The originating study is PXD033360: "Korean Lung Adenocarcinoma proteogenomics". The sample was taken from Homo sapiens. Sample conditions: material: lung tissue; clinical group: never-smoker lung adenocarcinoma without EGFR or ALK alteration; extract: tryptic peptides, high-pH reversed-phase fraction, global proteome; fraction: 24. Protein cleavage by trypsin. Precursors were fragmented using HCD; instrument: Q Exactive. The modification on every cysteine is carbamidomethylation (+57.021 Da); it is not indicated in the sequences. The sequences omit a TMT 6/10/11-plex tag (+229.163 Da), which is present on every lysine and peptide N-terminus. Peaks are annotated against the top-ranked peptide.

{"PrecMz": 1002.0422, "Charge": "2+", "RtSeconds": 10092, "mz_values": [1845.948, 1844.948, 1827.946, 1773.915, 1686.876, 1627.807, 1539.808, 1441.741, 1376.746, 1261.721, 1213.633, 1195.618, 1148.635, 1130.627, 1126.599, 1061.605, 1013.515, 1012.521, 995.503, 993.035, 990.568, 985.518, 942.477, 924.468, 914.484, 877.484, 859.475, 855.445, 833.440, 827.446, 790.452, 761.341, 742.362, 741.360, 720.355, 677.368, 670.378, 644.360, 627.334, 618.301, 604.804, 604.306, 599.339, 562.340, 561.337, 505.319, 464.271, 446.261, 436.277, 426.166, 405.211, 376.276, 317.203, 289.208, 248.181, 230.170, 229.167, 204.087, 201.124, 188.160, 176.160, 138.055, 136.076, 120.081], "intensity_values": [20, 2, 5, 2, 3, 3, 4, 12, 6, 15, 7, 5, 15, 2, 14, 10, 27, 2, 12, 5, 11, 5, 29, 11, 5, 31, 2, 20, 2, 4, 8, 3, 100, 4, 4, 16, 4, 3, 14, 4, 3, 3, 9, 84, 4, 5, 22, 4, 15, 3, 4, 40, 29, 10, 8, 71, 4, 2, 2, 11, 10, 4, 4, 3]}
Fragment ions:
imm F 120.08
imm Y 136.08
internal-LS 201.12
intact tag 230.17
a1 289.21
b1 317.20
y1 376.28
internal-FYD 426.17
a2 436.28
b2-H2O 446.26
b2 464.27
y2 505.32
y3 562.34
a3 599.34
b3 627.33
y4 677.37
b4 742.36
y5 790.45
a5 827.45
b5 855.45
y6-H2O 859.48
y6 877.48
a6 914.48
b6-H2O 924.47
b6 942.48
a7 985.52
y7 990.57
precursor-H2O++ 993.04
b7-H2O 995.50
b7 1013.52
y8 1061.61
b8 1126.60
y9-H2O 1130.63
y9 1148.64
b9-H2O 1195.62
b9 1213.63
y10 1261.72
y11 1376.75
b11 1441.74
y12 1539.81
b13 1627.81
y13 1686.88
ID: SFYDLSAISLDGEK (0.99)
Modifications: only the fixed ones; Chemical formula: C85[13C]8H145N17[15N]2O29; Monoisotopic mass: 2002.0665 Da; Precursor mass error: +1.7 ppm; Intensity explained: 86%; Cleavages seen: 13 of 13; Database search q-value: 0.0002; Organism: Homo sapiens